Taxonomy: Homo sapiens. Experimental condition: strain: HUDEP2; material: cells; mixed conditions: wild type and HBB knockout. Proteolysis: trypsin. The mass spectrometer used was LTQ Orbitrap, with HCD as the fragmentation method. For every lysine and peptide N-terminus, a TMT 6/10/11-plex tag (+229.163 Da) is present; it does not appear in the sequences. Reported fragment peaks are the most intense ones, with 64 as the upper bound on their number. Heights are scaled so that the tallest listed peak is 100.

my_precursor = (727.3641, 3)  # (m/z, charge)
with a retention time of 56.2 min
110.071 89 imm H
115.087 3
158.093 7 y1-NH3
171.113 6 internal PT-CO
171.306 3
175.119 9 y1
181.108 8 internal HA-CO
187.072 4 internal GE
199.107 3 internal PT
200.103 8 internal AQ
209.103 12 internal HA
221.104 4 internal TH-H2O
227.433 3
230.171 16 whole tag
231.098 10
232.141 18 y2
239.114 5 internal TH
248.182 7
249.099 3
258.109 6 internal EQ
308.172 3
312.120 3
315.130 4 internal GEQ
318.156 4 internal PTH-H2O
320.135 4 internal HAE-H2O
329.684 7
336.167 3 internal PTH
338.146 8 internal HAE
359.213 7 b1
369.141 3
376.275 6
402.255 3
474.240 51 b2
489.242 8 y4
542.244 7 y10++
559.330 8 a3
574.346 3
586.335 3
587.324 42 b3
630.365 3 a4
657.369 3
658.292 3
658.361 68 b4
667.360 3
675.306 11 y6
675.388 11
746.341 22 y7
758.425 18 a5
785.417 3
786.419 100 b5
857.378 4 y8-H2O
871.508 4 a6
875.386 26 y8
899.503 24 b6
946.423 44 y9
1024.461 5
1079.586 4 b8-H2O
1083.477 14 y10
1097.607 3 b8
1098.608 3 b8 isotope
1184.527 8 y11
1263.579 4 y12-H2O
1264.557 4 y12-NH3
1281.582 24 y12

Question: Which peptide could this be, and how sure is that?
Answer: EDIAQIPTHAEAGEQEGR
How sure: very strong